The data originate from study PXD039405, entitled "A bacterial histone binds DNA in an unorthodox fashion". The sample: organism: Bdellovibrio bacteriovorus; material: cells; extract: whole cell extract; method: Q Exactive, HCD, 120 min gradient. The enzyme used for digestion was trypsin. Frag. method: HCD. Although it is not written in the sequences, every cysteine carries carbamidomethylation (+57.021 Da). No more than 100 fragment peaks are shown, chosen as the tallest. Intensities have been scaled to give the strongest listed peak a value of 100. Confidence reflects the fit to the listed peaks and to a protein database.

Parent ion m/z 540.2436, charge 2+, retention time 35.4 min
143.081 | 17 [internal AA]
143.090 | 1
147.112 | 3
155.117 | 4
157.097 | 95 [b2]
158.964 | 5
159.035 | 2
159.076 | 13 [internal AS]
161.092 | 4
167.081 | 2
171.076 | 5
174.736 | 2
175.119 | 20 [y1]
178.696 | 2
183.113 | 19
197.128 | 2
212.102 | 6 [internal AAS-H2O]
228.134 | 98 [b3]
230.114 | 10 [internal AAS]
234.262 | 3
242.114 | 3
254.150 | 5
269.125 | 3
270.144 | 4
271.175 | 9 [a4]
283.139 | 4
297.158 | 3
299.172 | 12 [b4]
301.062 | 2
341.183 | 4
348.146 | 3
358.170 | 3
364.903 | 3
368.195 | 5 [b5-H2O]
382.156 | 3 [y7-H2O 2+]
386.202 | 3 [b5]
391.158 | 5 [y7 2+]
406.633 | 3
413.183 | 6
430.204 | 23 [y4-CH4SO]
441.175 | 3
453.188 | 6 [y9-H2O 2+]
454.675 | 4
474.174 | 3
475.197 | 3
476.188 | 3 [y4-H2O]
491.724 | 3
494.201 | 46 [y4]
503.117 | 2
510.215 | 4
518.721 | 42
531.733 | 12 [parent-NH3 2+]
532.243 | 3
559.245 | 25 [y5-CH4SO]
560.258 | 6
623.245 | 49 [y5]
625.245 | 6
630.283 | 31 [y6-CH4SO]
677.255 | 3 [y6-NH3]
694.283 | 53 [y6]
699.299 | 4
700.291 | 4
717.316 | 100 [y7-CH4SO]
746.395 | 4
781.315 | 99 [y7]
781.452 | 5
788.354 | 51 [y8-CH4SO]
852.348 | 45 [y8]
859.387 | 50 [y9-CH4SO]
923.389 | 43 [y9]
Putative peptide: GVAASAEGM(+15.99)DR (confident, 99%)
Modifications: oxidation on M9
Calculated mass: 1078.4713 Da
Precursor mass error: +1.2 ppm
Share of listed intensity explained: 83%
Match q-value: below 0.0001
From protein: Uridylate kinase (pyrH, Q6MGY5)
Protein positions: 60-70
Observed mass: 1078.473 Da